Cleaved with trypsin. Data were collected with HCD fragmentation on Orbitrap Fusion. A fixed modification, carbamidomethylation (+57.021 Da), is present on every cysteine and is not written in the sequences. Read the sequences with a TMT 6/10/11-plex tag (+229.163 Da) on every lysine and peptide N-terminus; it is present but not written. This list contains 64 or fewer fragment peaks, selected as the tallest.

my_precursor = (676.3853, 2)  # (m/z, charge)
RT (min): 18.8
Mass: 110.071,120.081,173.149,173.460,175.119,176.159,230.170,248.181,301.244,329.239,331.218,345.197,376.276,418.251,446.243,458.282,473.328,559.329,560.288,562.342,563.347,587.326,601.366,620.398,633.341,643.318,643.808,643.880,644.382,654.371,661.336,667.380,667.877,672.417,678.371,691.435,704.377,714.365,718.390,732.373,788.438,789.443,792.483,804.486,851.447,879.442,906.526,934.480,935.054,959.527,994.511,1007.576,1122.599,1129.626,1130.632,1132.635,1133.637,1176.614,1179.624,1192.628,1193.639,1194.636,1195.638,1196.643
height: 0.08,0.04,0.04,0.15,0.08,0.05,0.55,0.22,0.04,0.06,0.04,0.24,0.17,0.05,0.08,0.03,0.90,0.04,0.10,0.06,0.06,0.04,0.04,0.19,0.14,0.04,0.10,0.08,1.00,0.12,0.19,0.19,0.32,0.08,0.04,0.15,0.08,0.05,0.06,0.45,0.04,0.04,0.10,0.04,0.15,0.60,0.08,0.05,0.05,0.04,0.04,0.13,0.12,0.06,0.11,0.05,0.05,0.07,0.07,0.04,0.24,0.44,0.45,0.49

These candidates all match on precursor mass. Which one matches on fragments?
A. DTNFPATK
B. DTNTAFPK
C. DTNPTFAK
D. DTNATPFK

Answer: B (DTNTAFPK). Tally of matched b and y ions: 7 for A, 13 for B, 7 for C and 9 for D.

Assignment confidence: firm
Assigned peaks: 376.276 (y1); 473.328 (y2); 620.398 (y3); 691.435 (y4); 792.483 (y5); 906.526 (y6); 1007.576 (y7); 345.197 (b1); 446.243 (b2); 560.288 (b3); 661.336 (b4); 732.373 (b5); 879.442 (b6); 714.365 (b5-H2O); 418.251 (a2); 633.341 (a4); 704.377 (a5); 851.447 (a6); 667.380 (prec-H2O^2+); 667.877 (prec-NH3^2+); 120.081 (imm F); 230.170 (cleaved tag)